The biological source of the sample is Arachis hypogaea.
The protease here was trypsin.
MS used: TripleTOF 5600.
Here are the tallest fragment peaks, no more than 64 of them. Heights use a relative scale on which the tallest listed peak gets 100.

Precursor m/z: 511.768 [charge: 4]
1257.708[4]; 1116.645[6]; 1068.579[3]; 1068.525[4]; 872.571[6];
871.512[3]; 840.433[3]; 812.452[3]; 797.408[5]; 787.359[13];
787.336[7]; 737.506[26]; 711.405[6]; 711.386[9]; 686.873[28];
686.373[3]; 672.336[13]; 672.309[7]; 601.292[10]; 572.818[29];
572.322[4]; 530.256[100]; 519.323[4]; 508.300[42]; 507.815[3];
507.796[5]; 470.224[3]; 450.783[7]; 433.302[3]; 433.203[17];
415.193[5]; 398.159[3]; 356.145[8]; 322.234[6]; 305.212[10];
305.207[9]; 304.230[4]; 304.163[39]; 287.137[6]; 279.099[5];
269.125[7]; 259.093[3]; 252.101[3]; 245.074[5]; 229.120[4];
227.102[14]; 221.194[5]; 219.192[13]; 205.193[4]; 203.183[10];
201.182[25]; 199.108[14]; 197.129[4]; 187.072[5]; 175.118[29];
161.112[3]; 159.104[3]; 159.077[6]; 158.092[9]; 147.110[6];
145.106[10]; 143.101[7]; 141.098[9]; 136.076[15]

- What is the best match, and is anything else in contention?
  1) [+304.2054]-K[+304.2054]YDEIDAAPEER (prob. 0.99)

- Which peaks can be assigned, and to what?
  y1 = 175.118, y2 = 304.163, y3 = 433.203, y4 = 530.256, y5 = 601.292, y6 = 672.336, y7 = 787.359, b1 = 737.506, b3^2 = 508.300, b4^2 = 572.818, b5 = 1257.708, b6^2 = 686.873, y1-NH3 = 158.092, y2-NH3 = 287.137, y3-H2O = 415.193, a2 = 872.571, int DA-CO = 159.077, int DA = 187.072, int PE-CO = 199.108, int PE = 227.102, int ID = 229.120, int DE = 245.074, int EE = 259.093, int YD = 279.099, int PEE = 356.145, immonium Y = 136.076, cleaved tag = 305.212